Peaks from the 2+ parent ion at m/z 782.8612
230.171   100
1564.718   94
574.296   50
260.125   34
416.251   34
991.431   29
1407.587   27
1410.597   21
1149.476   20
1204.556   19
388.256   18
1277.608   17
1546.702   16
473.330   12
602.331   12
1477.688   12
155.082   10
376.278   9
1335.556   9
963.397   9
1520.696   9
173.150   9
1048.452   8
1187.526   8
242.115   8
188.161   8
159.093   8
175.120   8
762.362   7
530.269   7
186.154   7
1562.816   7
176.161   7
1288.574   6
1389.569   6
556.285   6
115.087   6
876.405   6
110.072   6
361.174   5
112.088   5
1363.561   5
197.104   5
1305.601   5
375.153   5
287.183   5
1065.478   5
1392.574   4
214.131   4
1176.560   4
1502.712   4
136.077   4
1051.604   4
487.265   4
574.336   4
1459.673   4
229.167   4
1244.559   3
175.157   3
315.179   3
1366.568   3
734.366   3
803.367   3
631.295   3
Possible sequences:
  (tmt)-WWC(cam)NDGRTPGS: 99%
Modifications: a TMT 6/10/11-plex tag on the N-terminus and carbamidomethylation on C3; Matched intensity: 67%; Cleavages seen: 9 of 10; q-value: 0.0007; Protein match: Lysozyme C (LYZ, P00698); Position in protein: 80-90; Organism: Gallus gallus; Precursor neutral mass: 1563.708 Da; Termini: one end was not made by the enzyme; Order not shown by the fragments: P9-G10
Peak annotations:
  230.171 cleaved tag
  1564.718 precursor
  574.296 y6
  260.125 y3
  416.251 b1
  991.431 b5
  1149.476 y10
  1204.556 b7
  388.256 a1
  1277.608 a8
  602.331 b2
  963.397 y9
  1048.452 b6
  1187.526 b7-NH3
  242.115 y3-H2O
  159.093 imm(W)
  762.362 b3
  1288.574 b8-NH3
  556.285 y6-H2O
  876.405 b4
  361.174 y4
  112.088 imm(R-NH3)
  1305.601 b8
  1176.560 a7
  574.336 a2
  1459.673 b10
  315.179 int(GRT)
  734.366 a3
  803.367 y8

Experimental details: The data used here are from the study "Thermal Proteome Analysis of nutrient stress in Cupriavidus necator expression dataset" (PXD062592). Species: Cupriavidus necator H16. Protease: trypsin. Run on Q Exactive. Peaks come from MaxQuant's processed lists, in which most multiply charged fragments are given as 1+.